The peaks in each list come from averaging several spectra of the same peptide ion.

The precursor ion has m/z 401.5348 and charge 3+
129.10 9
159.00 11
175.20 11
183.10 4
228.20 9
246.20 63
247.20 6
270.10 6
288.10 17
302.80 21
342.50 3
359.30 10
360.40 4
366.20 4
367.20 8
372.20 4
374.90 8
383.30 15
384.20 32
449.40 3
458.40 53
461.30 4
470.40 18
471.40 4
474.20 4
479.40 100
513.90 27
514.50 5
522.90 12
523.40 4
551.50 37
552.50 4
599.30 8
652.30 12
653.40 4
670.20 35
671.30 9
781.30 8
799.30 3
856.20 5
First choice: TGEPVDDKDVK, 99%
Modified residues: none | Theoretical neutral mass: 1201.5826 Da | Bond coverage: 5 of 10 | Order taken from the database: P4-D6, D7-D9, V10-K11
Matched peaks:
y1-H2O: 129.10
b2: 159.00
y2-H2O: 228.20
y2: 246.20
b3-H2O: 270.10
b3: 288.10
y5++: 302.80
b4-H2O: 367.20
y8-H2O++: 449.40
y8++: 458.40
b9-H2O++: 470.40
b9++: 479.40
y9-H2O++: 513.90
y9++: 522.90
y10++: 551.50
b6: 599.30

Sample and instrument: The sample was prepared from Schizosaccharomyces pombe. Note that fragmentation was by CID. Fragment masses are of low resolution, good to about 0.5 m/z.